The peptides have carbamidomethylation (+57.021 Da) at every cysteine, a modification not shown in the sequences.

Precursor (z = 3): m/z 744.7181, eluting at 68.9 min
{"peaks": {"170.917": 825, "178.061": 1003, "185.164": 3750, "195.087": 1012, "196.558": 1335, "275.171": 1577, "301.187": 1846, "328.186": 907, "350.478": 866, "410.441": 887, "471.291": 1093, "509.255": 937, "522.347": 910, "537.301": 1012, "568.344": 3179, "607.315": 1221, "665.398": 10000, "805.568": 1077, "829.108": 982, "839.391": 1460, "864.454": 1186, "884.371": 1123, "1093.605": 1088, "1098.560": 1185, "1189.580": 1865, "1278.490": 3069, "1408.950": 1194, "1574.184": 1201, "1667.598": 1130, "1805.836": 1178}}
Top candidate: GHVDVVSASSAGPANFAPPPVQK, probability 0.90
PTMs: none
Molecular formula: C99H154N28O31
Monoisotopic mass: 2231.1335 Da
Precursor error: -0.5 ppm
Matched intensity: 36%
Bond coverage: 6 of 22
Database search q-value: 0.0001
Protein match: Calpastatin (cast, A0A671UB59)
Protein positions: 322-344
Organism: Sparus aurata
Order not fixed by the main ion series: G1-H2, V3-V6, S7-A17, P20-V21, Q22-K23
Ions assigned: y2 = 275.171, y4 = 471.291, y5 = 568.344, y6 = 665.398, b2 = 195.087, b6 = 607.315

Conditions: The sample is from Sparus aurata. Sample conditions: material: liver; trial: overcrowding; time: 54 days. Protein cleavage by trypsin. Mass spectrometer: Q Exactive.